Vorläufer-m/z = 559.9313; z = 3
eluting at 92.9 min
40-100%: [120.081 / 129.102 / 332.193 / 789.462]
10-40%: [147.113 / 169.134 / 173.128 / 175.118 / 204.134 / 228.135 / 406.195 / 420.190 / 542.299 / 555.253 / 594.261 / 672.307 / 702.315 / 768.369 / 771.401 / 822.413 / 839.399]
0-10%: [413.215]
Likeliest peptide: (pyro)-QRGTEFHAGYGVGMGK
Estimated probability: 99%
PTMs: cyclisation to pyroglutamate on the N-terminus | Formula: C73H108N22O22S | Mass error: -0.5 ppm | Intensity explained: 55% | Cleavages seen: 8 of 15 | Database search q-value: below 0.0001 | Neutral mass: 1676.772 Da | Stretches of unproven order: Q1-E5, G9-G11, V12-G13
Fragment annotation: 120.08 F immonium, 129.10 y1-H2O, 147.11 y1, 204.13 y2, 420.19 b7++, 555.25 b5, 594.26 b11++, 672.31 b13++, 702.32 b6, 768.37 y8, 839.40 y9

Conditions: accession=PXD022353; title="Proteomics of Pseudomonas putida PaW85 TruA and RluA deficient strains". Origin (species): Pseudomonas putida KT2440. Conditions of this sample: strain: PaW85 (KT2440 isogenic); material: whole cells; genotype: rluA deletion; medium: M9 glucose + casamino acids; time: mid-log phase. Proteins were subjected to digestion with trypsin. Spectra from LTQ Orbitrap XL.